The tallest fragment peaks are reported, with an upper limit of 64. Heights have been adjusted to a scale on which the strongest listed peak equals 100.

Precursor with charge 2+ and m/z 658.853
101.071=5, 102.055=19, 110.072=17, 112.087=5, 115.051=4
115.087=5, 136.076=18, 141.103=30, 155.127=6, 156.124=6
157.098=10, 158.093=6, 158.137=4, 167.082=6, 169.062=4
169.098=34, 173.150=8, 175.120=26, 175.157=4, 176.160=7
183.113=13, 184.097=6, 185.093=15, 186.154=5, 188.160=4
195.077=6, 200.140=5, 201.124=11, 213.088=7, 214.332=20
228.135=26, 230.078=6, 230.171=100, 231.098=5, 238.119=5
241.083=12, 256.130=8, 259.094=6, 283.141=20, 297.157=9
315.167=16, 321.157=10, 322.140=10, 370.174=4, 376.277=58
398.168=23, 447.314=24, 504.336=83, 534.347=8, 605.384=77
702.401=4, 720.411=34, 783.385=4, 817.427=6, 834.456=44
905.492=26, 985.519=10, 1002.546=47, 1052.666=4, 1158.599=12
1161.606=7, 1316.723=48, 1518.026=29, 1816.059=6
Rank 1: GGLSPANDTGAK(tmt)
Conf.: high
Mods: a TMT 6/10/11-plex tag on K12; Calculated monoisotopic mass: 1315.6935 Da; Matched intensity: 68%; Backbone bonds with an ion: 10 of 11; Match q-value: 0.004; Organism: Homo sapiens; Measured neutral mass: 1315.691 Da; Residues the ladder does not order: none
Peak annotations: whole tag (230.171) | y3 (504.336) | y4 (605.384) | y1 (376.277) | y8 (1002.546) | y6 (834.456) | internal PA (169.098) | y5 (720.411) | internal PA-CO (141.103) | y7 (905.492) | b3 (228.135) | y2 (447.314) | internal PAND (398.168) | internal PAN (283.141) | b4 (315.167) | internal SP (185.093) | internal LS-H2O (183.113) | internal LS (201.124) | y8-NH3 (985.519) | internal SP-CO (157.098) | b4-H2O (297.157) | internal SPA (256.130) | internal SP-H2O (167.082) | internal ND (230.078) | y6-NH3 (817.427) | internal SPA-H2O (238.119) | a3 (200.140) | b2 (115.051) | y5-H2O (702.401) | internal SPAN (370.174)

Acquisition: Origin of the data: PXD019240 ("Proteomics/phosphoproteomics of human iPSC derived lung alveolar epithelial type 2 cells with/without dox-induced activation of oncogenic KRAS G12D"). In terms of species, the sample is from Homo sapiens. Proteolysis was carried out with trypsin. Instrument used: Q Exactive HF-X. Multiply charged fragments may be listed at their singly charged m/z, since the data were charge-deconvoluted.